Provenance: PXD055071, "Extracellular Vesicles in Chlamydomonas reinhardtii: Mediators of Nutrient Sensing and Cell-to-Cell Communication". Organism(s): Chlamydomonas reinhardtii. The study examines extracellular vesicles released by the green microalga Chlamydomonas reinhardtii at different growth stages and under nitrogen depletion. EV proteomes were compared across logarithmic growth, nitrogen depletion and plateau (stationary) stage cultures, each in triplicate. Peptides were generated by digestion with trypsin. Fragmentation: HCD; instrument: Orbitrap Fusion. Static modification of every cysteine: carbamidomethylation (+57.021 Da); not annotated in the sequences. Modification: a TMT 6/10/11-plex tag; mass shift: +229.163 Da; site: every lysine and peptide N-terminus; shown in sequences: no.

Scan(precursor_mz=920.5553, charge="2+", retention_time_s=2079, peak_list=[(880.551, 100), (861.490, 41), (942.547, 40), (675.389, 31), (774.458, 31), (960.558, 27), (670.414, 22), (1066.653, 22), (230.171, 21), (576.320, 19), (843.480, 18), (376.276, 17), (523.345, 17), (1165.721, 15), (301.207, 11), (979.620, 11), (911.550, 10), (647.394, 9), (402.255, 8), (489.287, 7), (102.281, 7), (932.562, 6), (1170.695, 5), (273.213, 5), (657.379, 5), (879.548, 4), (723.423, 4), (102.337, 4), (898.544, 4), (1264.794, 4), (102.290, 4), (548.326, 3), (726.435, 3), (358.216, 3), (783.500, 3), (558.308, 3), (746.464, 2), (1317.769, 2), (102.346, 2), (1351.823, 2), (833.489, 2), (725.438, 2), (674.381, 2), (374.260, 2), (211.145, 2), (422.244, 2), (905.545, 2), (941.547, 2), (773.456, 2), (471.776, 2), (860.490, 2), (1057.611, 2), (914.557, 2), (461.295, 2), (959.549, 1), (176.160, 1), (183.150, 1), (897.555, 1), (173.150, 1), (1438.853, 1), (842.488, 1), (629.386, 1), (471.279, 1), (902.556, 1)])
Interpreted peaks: y1 (376.28), y2 (523.35), y3 (670.41), y4 (783.50), y5 (880.55), y6 (979.62), y7 (1066.65), y8 (1165.72), y9 (1264.79), y10 (1351.82), y11 (1438.85), b1 (301.21), b2 (402.26), b3 (489.29), b4 (576.32), b5 (675.39), b6 (774.46), b7 (861.49), b8 (960.56), b9 (1057.61), b10 (1170.70), b11 (1317.77), b3-H2O (471.28), b4-H2O (558.31), b5-H2O (657.38), b7-H2O (843.48), b8-H2O (942.55), a1 (273.21), a2 (374.26), a3 (461.30), a4 (548.33), a5 (647.39), a6 (746.46), a7 (833.49), a8 (932.56), p-H2O++ (911.55), internal PI-CO (183.15), internal PI (211.15), internal PIF (358.22), intact tag (230.17)
Hits: {"ATSSVVSVPIFFK": 0.99}
Molecular formula: C82[13C]8H144N16[15N]2O22
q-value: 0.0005
From protein: Flagellar associated protein (CHLRE_12g544450v5, A0A2K3D6N5)
Organism: Chlamydomonas reinhardtii
Measured neutral mass: 1839.096 Da
Order not shown by the fragments: none